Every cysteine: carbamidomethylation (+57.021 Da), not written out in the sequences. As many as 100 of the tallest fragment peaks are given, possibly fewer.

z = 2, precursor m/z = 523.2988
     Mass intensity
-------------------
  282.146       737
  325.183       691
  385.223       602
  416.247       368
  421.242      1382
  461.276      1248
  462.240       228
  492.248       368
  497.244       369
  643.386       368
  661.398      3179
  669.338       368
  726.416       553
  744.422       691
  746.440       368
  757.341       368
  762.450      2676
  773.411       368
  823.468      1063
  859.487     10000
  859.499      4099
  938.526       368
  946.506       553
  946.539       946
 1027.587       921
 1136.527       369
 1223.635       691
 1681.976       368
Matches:
1. VSPTTVAAATK: 0.99
Chemical formula: C45H80N12O16
Monoisotopic mass: 1044.5815 Da
Mass error: +1.5 ppm
Cleavages seen: 5 of 10
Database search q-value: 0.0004
Precursor neutral mass: 1044.583 Da
Identified fragments:
ion	m/z
y9-H2O^2+	421.24
y5	461.28
y7-H2O	643.39
y7	661.40
y8-H2O	744.42
y8	762.45
y9	859.49
y10	946.51

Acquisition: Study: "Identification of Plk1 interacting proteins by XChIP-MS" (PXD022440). Origin (species): Xenopus laevis. The study asks which chromatin-bound and nuclear proteins interact with Polo-like kinase 1 during unperturbed DNA replication in Xenopus egg extracts. Sperm nuclei replicated in extract for 15 or 60 minutes were cross-linked, their chromatin was sheared, and it was immunoprecipitated with anti-Plk1 or pre-immune control serum before shotgun proteomics. Digestion enzyme: trypsin. The measurements were made on TripleTOF 4600.